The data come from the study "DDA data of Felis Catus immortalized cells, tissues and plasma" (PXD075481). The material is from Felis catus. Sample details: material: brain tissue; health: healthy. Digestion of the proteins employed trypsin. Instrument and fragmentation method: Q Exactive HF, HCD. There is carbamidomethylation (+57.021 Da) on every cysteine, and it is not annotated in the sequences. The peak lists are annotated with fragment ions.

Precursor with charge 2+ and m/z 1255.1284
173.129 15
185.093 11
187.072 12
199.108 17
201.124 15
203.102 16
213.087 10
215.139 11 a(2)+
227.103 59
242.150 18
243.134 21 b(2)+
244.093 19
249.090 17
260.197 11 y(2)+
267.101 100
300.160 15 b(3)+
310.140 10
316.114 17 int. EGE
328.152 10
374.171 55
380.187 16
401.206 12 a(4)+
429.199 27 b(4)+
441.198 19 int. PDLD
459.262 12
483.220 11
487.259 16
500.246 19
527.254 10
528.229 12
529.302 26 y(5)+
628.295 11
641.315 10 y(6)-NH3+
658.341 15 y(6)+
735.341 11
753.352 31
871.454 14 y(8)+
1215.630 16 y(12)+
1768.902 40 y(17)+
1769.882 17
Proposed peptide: IEGEIQAPDLDISSGINVEGPDIK
Confidence: 90%
Modified residues: none
Chemical formula: C108H177N27O41
Monoisotopic mass: 2508.2595 Da
Precursor mass error: -6.9 ppm
Share of listed intensity explained: 31%
Bonds covered: 9 of 23
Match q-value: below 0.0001
From protein: AHNAK nucleoprotein (AHNAK, A0ABI8ARF9)
Location: 5024-5047
Species: Felis catus
Order not shown by the fragments: I1-E2, I5-A7, P8-I12, S13-I16, N17-V18, G20-D22, I23-K24